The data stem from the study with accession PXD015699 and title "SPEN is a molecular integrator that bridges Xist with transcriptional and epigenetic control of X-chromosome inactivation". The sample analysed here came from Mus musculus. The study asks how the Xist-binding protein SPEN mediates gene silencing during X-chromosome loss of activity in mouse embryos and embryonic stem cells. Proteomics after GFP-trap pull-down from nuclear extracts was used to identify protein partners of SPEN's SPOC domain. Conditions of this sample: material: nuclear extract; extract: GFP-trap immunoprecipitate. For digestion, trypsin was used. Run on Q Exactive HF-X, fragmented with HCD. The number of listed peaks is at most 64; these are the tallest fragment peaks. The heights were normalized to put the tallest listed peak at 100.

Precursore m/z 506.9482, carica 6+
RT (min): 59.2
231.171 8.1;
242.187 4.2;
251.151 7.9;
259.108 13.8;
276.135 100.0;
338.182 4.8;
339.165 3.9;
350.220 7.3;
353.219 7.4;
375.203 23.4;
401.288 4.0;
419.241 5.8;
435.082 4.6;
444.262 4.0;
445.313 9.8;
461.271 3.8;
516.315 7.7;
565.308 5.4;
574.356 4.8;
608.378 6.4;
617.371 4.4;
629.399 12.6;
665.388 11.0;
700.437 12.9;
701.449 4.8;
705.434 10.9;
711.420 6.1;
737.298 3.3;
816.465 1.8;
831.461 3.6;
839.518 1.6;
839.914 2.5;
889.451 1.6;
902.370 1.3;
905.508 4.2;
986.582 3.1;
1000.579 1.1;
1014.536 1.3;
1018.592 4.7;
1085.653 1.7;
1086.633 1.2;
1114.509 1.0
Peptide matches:
1. VIHLSNLPHSGYSDSAVLKLAEPYGKIK - fairly confident
Modifications: none
Chemical formula: C139H222N36O40
Monoisotopic mass: 3035.6444 Da
Precursor error: +0.4 ppm
Bond coverage: 9 of 27
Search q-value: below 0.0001
Precursor neutral mass: 3035.646 Da
Residues whose order the peaks leave open: V1-H3, L4-S13, D14-A16, L18-K19, A21-E22, G25-K28
Fragment annotation:
m/z 242.19: y2-H2O
m/z 350.22: b3
m/z 353.22: y6²⁺
m/z 445.31: y4
m/z 608.38: y5
m/z 705.43: y6
m/z 816.47: y15²⁺
m/z 839.91: b16²⁺
m/z 889.45: b17²⁺
m/z 905.51: y8
m/z 1000.58: y9-H2O
m/z 1018.59: y9